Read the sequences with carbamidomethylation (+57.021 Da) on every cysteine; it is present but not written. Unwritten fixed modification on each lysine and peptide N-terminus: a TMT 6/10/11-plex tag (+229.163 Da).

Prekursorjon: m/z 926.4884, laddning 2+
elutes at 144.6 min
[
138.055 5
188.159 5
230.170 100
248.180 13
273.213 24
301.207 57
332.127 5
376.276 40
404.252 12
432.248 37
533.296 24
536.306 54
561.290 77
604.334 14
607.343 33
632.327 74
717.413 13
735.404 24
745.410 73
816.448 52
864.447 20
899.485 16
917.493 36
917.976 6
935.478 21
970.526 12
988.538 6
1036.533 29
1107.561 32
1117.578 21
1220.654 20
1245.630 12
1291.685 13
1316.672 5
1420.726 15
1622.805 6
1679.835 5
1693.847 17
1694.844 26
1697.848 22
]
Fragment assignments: 376.276 = y1, 536.306 = y2, 607.343 = y3, 735.404 = y4, 864.447 = y5, 935.478 = y6, 1036.533 = y7, 1107.561 = y8, 1220.654 = y9, 1291.685 = y10, 1420.726 = y11, 301.207 = b1, 432.248 = b2, 561.290 = b3, 632.327 = b4, 745.410 = b5, 816.448 = b6, 917.493 = b7, 988.538 = b8, 1117.578 = b9, 1245.630 = b10, 1316.672 = b11, 899.485 = b7-H2O, 970.526 = b8-H2O, 273.213 = a1, 404.252 = a2, 533.296 = a3, 604.334 = a4, 717.413 = a5, 917.976 = precursor-NH3++, 332.127 = internal MEA, 230.170 = tag ion
First choice: AMEALATAEQACK
Confidence: near certain
Theoretical neutral mass: 1850.9636 Da
Precursor error: -0.7 ppm
Share of listed intensity explained: 91%
Backbone bonds with an ion: 12 of 12
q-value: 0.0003
From protein: Ribosome-binding protein 1 (RRBP1, Q9P2E9)
Stretches of unproven order: none

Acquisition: This one is from Homo sapiens. Conditions of this sample: material: lung tissue; clinical group: never-smoker lung adenocarcinoma without EGFR or ALK alteration; extract: tryptic peptides, high-pH reversed-phase fraction, global proteome; fraction: 15. Proteins were cut into peptides with trypsin. Instrument and fragmentation method: Q Exactive, HCD.